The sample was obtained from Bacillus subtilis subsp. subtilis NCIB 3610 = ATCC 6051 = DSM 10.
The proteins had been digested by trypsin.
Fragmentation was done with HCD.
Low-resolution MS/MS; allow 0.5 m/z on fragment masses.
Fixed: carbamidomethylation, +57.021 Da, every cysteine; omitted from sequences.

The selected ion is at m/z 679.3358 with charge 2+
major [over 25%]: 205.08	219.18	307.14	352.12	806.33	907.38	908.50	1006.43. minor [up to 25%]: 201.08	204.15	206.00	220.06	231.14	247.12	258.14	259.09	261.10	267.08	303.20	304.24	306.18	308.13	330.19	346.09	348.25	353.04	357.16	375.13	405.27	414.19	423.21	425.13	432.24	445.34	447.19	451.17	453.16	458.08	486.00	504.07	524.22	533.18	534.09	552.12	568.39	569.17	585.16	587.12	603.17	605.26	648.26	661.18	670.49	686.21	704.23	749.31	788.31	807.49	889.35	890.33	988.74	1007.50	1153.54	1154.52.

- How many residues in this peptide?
  It contains 13 residues.

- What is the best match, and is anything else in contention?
  GFFVTGTDTEVGK
Certainty: 0.99

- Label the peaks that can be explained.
  204.15 [y2], 205.08 [b2], 303.20 [y3], 352.12 [b3], 353.04 [b3 M+1], 375.13 [y7^2+], 414.19 [y4-H2O], 423.21 [a4], 432.24 [y4], 451.17 [b4], 524.22 [a5], 533.18 [y5], 534.09 [y5 M+1], 552.12 [b5], 648.26 [y6], 749.31 [y7], 788.31 [y8-H2O], 806.33 [y8], 807.49 [y8 M+1], 889.35 [y9-H2O], 907.38 [y9], 908.50 [y9 M+1], 1006.43 [y10], 1007.50 [y10 M+1], 1153.54 [y11], 1154.52 [b11]

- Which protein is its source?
  ATP-dependent dethiobiotin synthetase BioD (bioD, P53558), residues 3 to 15.

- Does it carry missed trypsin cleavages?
  No, none.

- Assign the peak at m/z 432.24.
  m/z 432.24 represents y4, namely the last 4 residues (EVGK), charge 1+.

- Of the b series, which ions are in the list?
  b2, b3, b4, b5 and b11.